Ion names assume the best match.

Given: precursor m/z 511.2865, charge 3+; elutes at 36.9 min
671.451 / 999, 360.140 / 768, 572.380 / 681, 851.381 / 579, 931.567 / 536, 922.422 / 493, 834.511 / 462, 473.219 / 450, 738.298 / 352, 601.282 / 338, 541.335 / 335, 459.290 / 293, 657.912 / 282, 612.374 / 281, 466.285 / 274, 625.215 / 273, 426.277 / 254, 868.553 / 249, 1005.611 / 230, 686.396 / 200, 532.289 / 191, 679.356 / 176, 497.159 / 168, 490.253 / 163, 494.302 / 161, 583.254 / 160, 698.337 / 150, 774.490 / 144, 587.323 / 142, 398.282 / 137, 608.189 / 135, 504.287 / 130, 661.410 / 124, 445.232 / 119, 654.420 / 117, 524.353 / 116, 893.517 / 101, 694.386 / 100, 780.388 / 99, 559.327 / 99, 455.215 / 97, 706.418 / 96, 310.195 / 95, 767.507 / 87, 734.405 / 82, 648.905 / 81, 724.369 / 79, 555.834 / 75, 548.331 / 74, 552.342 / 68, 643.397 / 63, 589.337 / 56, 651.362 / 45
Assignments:
459.290	y4+
572.380	y5+ +L
671.451	y6+ +V
834.511	y7+ +Y
931.567	y8+ +P
466.285	y8++
360.140	b3+ +TEE
473.219	b4+ +L
601.282	b5+ +Q
698.337	b6+ +P
654.420	y6-NH3+
455.215	b4-H2O+
445.232	a4+
587.323	int(PYVLN)
Matches:
#1 TEELQPYVLNVVK | confident
Modified residues: none; Molecular formula: C70H114N16O22; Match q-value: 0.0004
Looks chimeric with: SEPVIHTLLPLSPK, charge 3, m/z 510.97; its peaks: y5+ 541.335, y7+ 767.507, y8+ 868.553, y9+ 1005.611

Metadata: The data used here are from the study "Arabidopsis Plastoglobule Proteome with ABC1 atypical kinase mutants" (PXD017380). The sample comes from Arabidopsis thaliana. Conditions of this sample: strain: Col-0; time: 2.5 weeks growth; medium: soil, 16 hour photoperiod. Protease: trypsin. Spectrometer: Q Exactive.